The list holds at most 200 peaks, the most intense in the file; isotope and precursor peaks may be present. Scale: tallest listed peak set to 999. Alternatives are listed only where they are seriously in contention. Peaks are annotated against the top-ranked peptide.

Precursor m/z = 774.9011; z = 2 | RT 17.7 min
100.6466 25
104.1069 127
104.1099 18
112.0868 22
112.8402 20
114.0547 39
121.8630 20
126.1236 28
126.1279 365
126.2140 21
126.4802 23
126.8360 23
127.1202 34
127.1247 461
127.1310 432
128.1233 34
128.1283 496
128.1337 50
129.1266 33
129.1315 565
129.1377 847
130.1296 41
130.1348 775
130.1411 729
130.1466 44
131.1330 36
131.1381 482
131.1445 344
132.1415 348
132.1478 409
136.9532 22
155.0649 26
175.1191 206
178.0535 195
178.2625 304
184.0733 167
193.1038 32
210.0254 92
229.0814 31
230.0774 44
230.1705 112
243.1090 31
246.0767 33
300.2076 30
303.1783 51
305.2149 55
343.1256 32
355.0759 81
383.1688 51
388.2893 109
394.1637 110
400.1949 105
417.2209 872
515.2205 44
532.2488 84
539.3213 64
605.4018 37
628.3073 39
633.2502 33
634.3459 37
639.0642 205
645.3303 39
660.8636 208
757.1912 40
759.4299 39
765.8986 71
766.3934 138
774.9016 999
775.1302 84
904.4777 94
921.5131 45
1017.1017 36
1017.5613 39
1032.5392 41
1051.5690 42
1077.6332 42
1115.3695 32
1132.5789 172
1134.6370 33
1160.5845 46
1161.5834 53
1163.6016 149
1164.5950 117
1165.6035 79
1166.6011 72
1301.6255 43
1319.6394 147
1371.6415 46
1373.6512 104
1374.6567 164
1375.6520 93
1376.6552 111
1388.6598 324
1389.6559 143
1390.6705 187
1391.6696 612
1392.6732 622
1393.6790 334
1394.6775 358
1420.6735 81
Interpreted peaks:
| m/z | ion |
|---|---|
| 175.1191 | y1 |
| 303.1783 | y2 |
| 417.2209 | y3 |
| 532.2488 | y4 |
| 645.3303 | y5 |
| 1077.6332 | y6 |
| 539.3213 | y6(2+) |
| 660.8636 | y8(2+) |
| 114.0547 | b1 |
| 229.0814 | b2 |
| 343.1256 | b3 |
| 904.4777 | b5 |
| 1017.5613 | b6 |
| 1132.5789 | b7 |
| 400.1949 | y3-NH3 |
| 515.2205 | y4-NH3 |
| 628.3073 | y5-NH3 |
| 765.8986 | p-H2O(2+) |
| 766.3934 | p-NH3(2+) |
| 774.9016 | p(2+) |
| 112.0868 | immonium R-NH3 |
| 305.2149 | whole tag |
| 126.1236 | reporter ion |
| 126.1279 | reporter ion |
| 127.1202 | reporter ion |
| 127.1247 | reporter ion |
| 127.1310 | reporter ion |
| 128.1233 | reporter ion |
| 128.1283 | reporter ion |
| 128.1337 | reporter ion |
| 129.1266 | reporter ion |
| 129.1315 | reporter ion |
| 129.1377 | reporter ion |
| 130.1296 | reporter ion |
| 130.1348 | reporter ion |
| 130.1411 | reporter ion |
| 130.1466 | reporter ion |
| 131.1330 | reporter ion |
| 131.1381 | reporter ion |
| 131.1445 | reporter ion |
| 132.1415 | reporter ion |
| 132.1478 | reporter ion |
Peptide call: [Acetyl]-ADNEK[TMTpro]LDNQR, probability 0.99
Modifications: acetylation on the N-terminus and a TMTpro tag on K5 | Molecular formula: C57[13C]7H106N18[15N]2O24 | Calculated mass: 1547.7864 Da | Error: +0.8 ppm | Cleavages seen: 9 of 9 | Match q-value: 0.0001 | Protein: Importin subunit alpha-3 (Kpna4, O35343) | Protein's organism: Mus musculus | Neutral mass: 1547.788 Da

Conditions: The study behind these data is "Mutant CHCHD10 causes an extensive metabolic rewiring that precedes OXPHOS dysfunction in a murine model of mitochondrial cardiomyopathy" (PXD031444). This sample is of Mus musculus origin. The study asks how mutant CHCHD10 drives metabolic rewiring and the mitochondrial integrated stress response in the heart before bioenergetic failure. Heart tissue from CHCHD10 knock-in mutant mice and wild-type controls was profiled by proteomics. Experimental condition: material: heart. The protein sample was treated with trypsin for digestion. Precursors were fragmented using HCD; instrument: Orbitrap Fusion Lumos.